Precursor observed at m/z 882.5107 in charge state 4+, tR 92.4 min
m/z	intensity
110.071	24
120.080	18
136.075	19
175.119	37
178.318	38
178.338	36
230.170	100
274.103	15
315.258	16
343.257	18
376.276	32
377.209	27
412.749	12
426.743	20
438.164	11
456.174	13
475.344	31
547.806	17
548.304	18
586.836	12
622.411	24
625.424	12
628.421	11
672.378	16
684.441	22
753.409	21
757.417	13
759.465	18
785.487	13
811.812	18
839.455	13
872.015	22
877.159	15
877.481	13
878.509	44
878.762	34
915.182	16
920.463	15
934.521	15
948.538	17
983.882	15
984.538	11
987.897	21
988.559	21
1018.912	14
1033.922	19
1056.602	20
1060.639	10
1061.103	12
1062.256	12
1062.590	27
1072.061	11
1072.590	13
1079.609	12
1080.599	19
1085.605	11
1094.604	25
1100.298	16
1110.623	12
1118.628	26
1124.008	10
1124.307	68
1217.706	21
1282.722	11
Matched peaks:
ion	m/z
y1	175.119
y6	684.441
y7	785.487
y9 2+	628.421
y16 3+	811.812
y23 3+	1062.256
b1	343.257
b5	753.409
b5 2+	377.209
b6 2+	426.743
b8	1094.604
b8 2+	547.806
b16 3+	877.159
b18 3+	948.538
a1	315.258
Imm-H	110.071
Imm-F	120.080
cleaved tag	230.170
b8 2+ isotope	548.304
y23 3+ isotope	1062.590
Leading candidate: (+229.16)-ISHGEVLEWQK(+229.16)TFEEK(+229.16)LTPLLSVR
Match confidence: 90%
Elemental formula: C154[13C]12H267N36[15N]3O44; Explained intensity: 36%; Cleavages seen: 9 of 23; Protein match: Serrate RNA effector molecule homolog (SRRT, Q9BXP5); Species: Homo sapiens; Observed mass: 3526.014 Da; Order taken from the database: S2-E5, L7-E8, W9-E15, P19-V23

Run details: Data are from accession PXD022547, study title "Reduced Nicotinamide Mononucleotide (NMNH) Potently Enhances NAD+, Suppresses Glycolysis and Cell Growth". This sample is of Homo sapiens origin. The study tests whether reduced nicotinamide mononucleotide (NMNH) raises NAD+ and NADH more strongly than NMN and how it affects glycolysis, the TCA cycle and cell growth. Proteomics of human cultured cells treated with NMNH or control used TMT sixplex labelling, so each run holds a mix of conditions, apparently split into HPLC fractions. Recorded for this sample: material: cultured cells. Digestion protease: trypsin. Instrument used: Orbitrap Fusion Lumos. Fragmentation used: HCD.